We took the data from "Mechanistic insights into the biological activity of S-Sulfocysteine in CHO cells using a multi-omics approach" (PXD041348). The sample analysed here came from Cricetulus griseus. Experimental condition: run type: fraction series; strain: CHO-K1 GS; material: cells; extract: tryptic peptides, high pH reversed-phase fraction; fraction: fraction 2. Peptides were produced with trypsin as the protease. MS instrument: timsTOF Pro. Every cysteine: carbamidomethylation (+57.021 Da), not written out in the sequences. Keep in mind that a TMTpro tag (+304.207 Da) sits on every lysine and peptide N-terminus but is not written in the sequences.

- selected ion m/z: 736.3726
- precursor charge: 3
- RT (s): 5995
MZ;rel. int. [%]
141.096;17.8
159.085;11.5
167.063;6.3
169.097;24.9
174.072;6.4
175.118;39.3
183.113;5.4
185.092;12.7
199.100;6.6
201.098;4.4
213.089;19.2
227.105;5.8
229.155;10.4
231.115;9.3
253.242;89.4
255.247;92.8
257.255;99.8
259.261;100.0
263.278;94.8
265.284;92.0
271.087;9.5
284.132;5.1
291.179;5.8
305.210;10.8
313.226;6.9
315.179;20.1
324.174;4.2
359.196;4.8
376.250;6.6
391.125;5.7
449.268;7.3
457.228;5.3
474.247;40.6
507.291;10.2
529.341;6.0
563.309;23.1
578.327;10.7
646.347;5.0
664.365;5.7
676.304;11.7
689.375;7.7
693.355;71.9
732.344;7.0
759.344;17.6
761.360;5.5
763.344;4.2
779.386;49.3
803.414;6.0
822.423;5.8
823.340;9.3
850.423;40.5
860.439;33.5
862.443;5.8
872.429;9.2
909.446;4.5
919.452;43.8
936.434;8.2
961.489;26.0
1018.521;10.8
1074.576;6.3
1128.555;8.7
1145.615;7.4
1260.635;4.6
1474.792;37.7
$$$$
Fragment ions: y1 = 175.118 | b2 = 449.268 | y4 = 529.341 | b3 = 563.309 | b4-H2O = 646.347 | b4 = 664.365 | y5 = 689.375 | b5 = 779.386 | y6 = 803.414 | a6 = 822.423 | b6 = 850.423 | y7 = 860.439 | y8 = 961.489 | y9 = 1074.576 | y10 = 1145.615 | y11 = 1260.635
Candidate sequences:
1. GSNTDAPDALTGNCLLQR (99%)
Mods: only the fixed ones; Theoretical neutral mass: 2206.0973 Da; Intensity explained: 20%; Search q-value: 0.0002; Measured neutral mass: 2206.096 Da; Order not shown by the fragments: G1-S2, L15-Q17
Likely also present: AMADPEVQQIM[Oxidation]SDPAMR, charge 3, m/z 737.36; its peaks: y4 = 474.247 | b2 = 507.291 | b3 = 578.327 | y6 = 676.304 | b4 = 693.355 | y7 = 823.340 | b6 = 919.452 | b7 = 1018.521